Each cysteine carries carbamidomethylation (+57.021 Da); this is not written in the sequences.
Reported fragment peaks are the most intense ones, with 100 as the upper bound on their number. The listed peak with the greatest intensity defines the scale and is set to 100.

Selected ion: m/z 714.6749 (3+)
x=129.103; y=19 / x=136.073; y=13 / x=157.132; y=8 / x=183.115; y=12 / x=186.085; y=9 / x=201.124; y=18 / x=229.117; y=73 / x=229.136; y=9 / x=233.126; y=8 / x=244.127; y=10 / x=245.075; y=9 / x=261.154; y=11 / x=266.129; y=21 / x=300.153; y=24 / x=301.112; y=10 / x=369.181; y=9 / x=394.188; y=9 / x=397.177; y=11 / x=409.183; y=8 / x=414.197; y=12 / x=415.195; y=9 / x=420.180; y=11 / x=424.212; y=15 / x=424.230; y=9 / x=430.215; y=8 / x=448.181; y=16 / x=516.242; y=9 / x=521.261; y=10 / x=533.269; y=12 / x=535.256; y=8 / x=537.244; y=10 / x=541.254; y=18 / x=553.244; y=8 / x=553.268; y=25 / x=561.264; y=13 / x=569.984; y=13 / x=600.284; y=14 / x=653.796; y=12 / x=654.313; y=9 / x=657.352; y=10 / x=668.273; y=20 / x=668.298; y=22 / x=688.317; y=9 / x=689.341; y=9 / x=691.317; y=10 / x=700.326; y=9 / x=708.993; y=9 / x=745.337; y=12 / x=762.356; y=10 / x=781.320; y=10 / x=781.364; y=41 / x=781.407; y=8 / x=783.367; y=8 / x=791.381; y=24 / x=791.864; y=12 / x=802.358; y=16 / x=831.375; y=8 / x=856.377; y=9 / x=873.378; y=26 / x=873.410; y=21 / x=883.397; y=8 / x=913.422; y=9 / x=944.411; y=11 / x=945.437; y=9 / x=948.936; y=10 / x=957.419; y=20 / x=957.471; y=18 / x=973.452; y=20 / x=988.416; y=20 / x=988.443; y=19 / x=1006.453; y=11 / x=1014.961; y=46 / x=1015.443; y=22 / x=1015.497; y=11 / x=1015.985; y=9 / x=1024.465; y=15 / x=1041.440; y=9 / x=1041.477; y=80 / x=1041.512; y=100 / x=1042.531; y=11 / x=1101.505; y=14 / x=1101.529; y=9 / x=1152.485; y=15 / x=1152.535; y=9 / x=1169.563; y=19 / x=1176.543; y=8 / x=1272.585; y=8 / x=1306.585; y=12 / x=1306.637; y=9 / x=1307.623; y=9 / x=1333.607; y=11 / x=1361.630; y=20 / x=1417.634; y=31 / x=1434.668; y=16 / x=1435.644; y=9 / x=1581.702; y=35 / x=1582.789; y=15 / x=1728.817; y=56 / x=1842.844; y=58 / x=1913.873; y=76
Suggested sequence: LDANFFQHQPYLDEYNK
Posterior probability: 99%
Runners-up: -
Modifications: none | Molecular formula: C99H136N24O30 | Explained intensity: 57% | Backbone bonds with an ion: 14 of 16 | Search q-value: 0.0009
Ions assigned:
129.103	y1-H2O
136.073	immonium Y
186.085	internal-AN
201.124	a2
229.117	b2
244.127	y2-NH3
245.075	internal-DE
261.154	y2
300.153	b3
301.112	internal-DAN
397.177	b4-NH3
409.183	internal-NFF
414.197	b4
424.212	y3
448.181	internal-DANF
533.269	a5
535.256	y4-H2O
537.244	internal-NFFQ
553.268	y4
561.264	b5
653.796	y10(2+)
668.298	y5
691.317	b6-NH3
708.993	p-NH3(3+)
781.364	y6
791.381	y12(2+)
856.377	y13-NH3(2+)
913.422	y14-NH3(2+)
948.936	y15-NH3(2+)
973.452	b8
1006.453	y16-NH3(2+)
1014.961	y16(2+)
1024.465	y8-NH3
1041.477	y8
1101.505	b9
1152.535	y9-NH3
1169.563	y9
1306.585	y10
1361.630	b11
1417.634	y11-NH3
1434.668	y11
1581.702	y12
1728.817	y13
1842.844	y14
1913.873	y15

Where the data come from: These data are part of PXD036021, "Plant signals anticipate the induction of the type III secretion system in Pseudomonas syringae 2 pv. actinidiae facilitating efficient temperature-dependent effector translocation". Sample species: Pseudomonas syringae. Protease: trypsin. These spectra were measured on TripleTOF 5600.